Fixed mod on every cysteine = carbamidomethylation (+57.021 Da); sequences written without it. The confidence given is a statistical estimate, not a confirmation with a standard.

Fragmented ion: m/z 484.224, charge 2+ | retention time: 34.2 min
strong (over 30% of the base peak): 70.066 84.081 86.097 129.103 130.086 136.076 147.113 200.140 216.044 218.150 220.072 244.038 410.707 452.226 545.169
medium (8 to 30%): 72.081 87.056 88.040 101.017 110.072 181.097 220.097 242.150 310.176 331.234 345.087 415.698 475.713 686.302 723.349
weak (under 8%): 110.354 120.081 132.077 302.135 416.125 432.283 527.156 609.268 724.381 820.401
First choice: M(ox)PCMTIAK
Assignment confidence: 99%
Modifications: oxidation on M1
Molecular formula: C39H70N10O12S3
Theoretical neutral mass: 966.4337 Da
Backbone bonds with an ion: 6 of 7
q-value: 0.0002
Species: Drosophila melanogaster
Measured neutral mass: 966.433 Da
Matched peaks:
y(1) 147.11
y(2) 218.15
y(3) 331.23
y(4) 432.28
y(6) 723.35
y(7) 820.40
y(7)^2+ 410.71
y(1)-H2O 129.10
y(1)-NH3 130.09
y(2)-H2O 200.14
b(2)-CH4SO 181.10
b(6)-CH4SO 686.30
prec-CH4SO^2+ 452.23
prec-NH3^2+ 475.71
imm P 70.07
imm K-NH3 84.08
imm L/I 86.10

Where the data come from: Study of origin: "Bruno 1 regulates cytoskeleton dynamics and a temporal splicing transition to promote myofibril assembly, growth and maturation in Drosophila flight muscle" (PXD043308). Material from Drosophila melanogaster was analysed. Sample details: material: flight muscle. The digesting enzyme was trypsin. Instrument: Q Exactive HF; fragmentation: HCD.